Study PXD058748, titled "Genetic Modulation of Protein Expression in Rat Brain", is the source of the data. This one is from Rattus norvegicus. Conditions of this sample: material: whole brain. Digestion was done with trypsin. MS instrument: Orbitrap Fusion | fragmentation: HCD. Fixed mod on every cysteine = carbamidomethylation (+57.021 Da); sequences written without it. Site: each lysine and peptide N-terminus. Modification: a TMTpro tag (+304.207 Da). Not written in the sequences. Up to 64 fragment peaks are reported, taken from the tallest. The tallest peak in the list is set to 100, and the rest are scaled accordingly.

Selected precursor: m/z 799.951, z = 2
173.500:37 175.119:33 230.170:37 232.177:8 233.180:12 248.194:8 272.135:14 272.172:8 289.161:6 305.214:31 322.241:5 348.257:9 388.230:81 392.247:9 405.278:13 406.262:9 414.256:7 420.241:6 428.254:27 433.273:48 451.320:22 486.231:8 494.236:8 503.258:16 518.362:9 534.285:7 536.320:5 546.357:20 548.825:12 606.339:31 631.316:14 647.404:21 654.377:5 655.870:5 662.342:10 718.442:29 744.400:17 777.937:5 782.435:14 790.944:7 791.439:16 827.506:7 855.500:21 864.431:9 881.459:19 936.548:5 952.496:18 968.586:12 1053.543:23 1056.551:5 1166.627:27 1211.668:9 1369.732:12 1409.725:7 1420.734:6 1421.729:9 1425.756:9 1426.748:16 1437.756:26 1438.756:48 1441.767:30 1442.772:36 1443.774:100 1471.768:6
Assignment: QLTAHLQDVNR [0.99]
Molecular formula: C62[13C]7H116N20[15N]2O21 | Calculated monoisotopic mass: 1597.8861 Da | Explained intensity: 53% | Bond coverage: 10 of 10 | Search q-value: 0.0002 | Order not shown by the fragments: none
Labelled peaks: 175.119 y1; 272.135 y2-17; 289.161 y2; 305.214 intact tag; 388.230 y3; 405.278 a1; 428.254 b5^2; 433.273 b1; 486.231 y4-17; 494.236 internal-HLQD; 503.258 y4; 518.362 a2; 546.357 b2; 548.825 b7^2; 606.339 b8^2; 631.316 y5; 647.404 b3; 655.870 b9^2; 718.442 b4; 744.400 y6; 790.944 prec-18^2; 791.439 prec-17^2; 827.506 a5; 855.500 b5; 864.431 y7-17; 881.459 y7; 952.496 y8; 968.586 b6; 1053.543 y9; 1166.627 y10; 1211.668 b8